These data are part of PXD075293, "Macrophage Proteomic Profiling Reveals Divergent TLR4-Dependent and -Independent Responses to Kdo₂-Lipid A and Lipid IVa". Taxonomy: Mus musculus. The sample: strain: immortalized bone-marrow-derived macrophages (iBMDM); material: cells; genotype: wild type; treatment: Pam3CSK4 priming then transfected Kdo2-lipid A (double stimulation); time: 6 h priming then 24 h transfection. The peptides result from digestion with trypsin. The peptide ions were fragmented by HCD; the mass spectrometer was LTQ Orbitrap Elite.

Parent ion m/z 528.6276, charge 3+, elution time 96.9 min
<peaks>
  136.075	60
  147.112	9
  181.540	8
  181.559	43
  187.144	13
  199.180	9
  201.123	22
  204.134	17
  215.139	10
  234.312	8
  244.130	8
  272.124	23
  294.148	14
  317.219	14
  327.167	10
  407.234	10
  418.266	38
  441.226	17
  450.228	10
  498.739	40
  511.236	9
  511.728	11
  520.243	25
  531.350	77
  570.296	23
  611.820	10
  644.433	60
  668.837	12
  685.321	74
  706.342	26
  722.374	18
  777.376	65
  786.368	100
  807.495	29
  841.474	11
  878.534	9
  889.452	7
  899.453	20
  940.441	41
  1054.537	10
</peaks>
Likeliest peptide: KDFVSEAYLITLGK, 0.50 / KDFVSEAYLLTLGK, 0.50
Observed mass: 1582.861 Da
Assignments for the leading candidate:
531.350 → y_5
777.376 → b_7
136.075 → immonium Y
644.433 → y_6
940.441 → b_8
418.266 → y_4
807.495 → y_7
706.342 → b_6
201.123 → y_4-NH3++
204.134 → y_2
317.219 → y_3
187.144 → internal IT-CO
215.139 → internal IT
878.534 → y_8
147.112 → y_1
244.130 → b_2